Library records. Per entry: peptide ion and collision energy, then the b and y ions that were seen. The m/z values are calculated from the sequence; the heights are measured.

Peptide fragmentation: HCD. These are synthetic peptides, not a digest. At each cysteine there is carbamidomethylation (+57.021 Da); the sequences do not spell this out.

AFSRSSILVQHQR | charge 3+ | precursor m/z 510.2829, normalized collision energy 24
mass=961.547 I=20 id=b9
mass=862.478 I=80 id=b8
mass=749.394 I=80 id=b7
mass=667.363 I=60 id=y5
mass=655.868 I=20 id=y11^2+
mass=568.295 I=100 id=y4
mass=440.236 I=60 id=y3
mass=390.727 I=20 id=y6^2+
mass=334.185 I=20 id=y5^2+
mass=303.178 I=20 id=y2

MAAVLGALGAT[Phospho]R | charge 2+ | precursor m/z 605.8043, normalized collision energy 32
mass=1079.561 I=8 id=y11
mass=1008.524 I=12 id=y10
mass=937.487 I=19 id=y9
mass=838.418 I=61 id=y8
mass=725.334 I=72 id=y7
mass=668.313 I=14 id=y6
mass=614.333 I=4 id=b7
mass=597.276 I=16 id=y5
mass=486.274 I=5 id=b5
mass=484.192 I=17 id=y4
mass=373.190 I=30 id=b4
mass=274.122 I=100 id=b3
mass=203.085 I=36 id=b2
mass=175.119 I=21 id=y1

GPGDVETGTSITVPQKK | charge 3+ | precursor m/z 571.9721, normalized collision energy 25
mass=1159.668 I=3 id=y11
mass=1115.521 I=2 id=b12
mass=1058.620 I=3 id=y10
mass=1014.474 I=3 id=b11
mass=1001.599 I=1 id=y9
mass=901.390 I=10 id=b10
mass=900.551 I=8 id=y8
mass=814.358 I=3 id=b9
mass=813.519 I=7 id=y7
mass=780.417 I=65 id=y15^2+
mass=751.907 I=13 id=y14^2+
mass=713.310 I=3 id=b8
mass=700.435 I=51 id=y6
mass=694.393 I=37 id=y13^2+
mass=656.289 I=2 id=b7
mass=644.859 I=46 id=y12^2+
mass=599.388 I=18 id=y5
mass=580.338 I=23 id=y11^2+
mass=555.241 I=6 id=b6
mass=529.814 I=7 id=y10^2+
mass=500.319 I=100 id=y4
mass=450.779 I=11 id=y8^2+
mass=426.198 I=18 id=b5
mass=407.263 I=8 id=y7^2+
mass=403.266 I=1 id=y3
mass=350.721 I=9 id=y6^2+
mass=327.130 I=34 id=b4
mass=300.197 I=4 id=y5^2+
mass=275.208 I=6 id=y2
mass=250.663 I=11 id=y4^2+
mass=212.103 I=12 id=b3
mass=155.081 I=27 id=b2
mass=147.113 I=5 id=y1

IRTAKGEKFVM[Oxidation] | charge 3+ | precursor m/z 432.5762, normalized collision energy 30
mass=884.531 I=8 id=b8
mass=854.444 I=2 id=y7
mass=756.436 I=7 id=b7
mass=726.349 I=41 id=y6
mass=669.328 I=5 id=y5
mass=627.394 I=2 id=b6
mass=591.819 I=5 id=y10^2+
mass=570.372 I=28 id=b5
mass=565.838 I=87 id=b10^2+
mass=540.285 I=13 id=y4
mass=516.303 I=58 id=b9^2+
mass=513.768 I=2 id=y9^2+
mass=463.244 I=5 id=y8^2+
mass=442.769 I=41 id=b8^2+
mass=442.277 I=78 id=b4
mass=427.726 I=5 id=y7^2+
mass=412.190 I=6 id=y3
mass=378.722 I=9 id=b7^2+
mass=371.240 I=16 id=b3
mass=363.678 I=2 id=y6^2+
mass=314.200 I=14 id=b6^2+
mass=285.690 I=8 id=b5^2+
mass=270.192 I=10 id=b2
mass=265.122 I=16 id=y2
mass=186.124 I=2 id=b3^2+
mass=166.053 I=100 id=y1

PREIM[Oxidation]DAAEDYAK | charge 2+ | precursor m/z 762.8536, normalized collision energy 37
mass=1378.594 I=9 id=b12
mass=1307.557 I=11 id=b11
mass=1144.494 I=93 id=b10
mass=1029.467 I=18 id=b9
mass=900.424 I=27 id=b8
mass=882.384 I=5 id=y8
mass=829.387 I=29 id=b7
mass=767.357 I=22 id=y7
mass=758.350 I=44 id=b6
mass=696.320 I=9 id=y6
mass=643.323 I=11 id=b5
mass=625.283 I=9 id=y5
mass=572.751 I=27 id=b10^2+
mass=515.237 I=4 id=b9^2+
mass=496.240 I=25 id=y4
mass=450.716 I=5 id=b8^2+
mass=415.197 I=31 id=b7^2+
mass=383.204 I=29 id=b3
mass=381.213 I=51 id=y3
mass=379.679 I=29 id=b6^2+
mass=254.161 I=16 id=b2
mass=218.150 I=100 id=y2
mass=147.113 I=93 id=y1

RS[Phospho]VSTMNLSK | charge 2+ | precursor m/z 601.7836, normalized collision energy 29
mass=1056.454 I=13 id=b9
mass=969.422 I=34 id=b8
mass=879.460 I=18 id=y8
mass=856.338 I=76 id=b7
mass=780.392 I=12 id=y7
mass=742.295 I=15 id=b6
mass=693.360 I=6 id=y6
mass=611.255 I=10 id=b5
mass=592.312 I=9 id=y5
mass=528.731 I=6 id=b9^2+
mass=510.207 I=3 id=b4
mass=485.215 I=6 id=b8^2+
mass=461.272 I=16 id=y4
mass=428.673 I=8 id=b7^2+
mass=371.651 I=2 id=b6^2+
mass=347.229 I=26 id=y3
mass=324.107 I=19 id=b2
mass=234.145 I=100 id=y2
mass=147.113 I=53 id=y1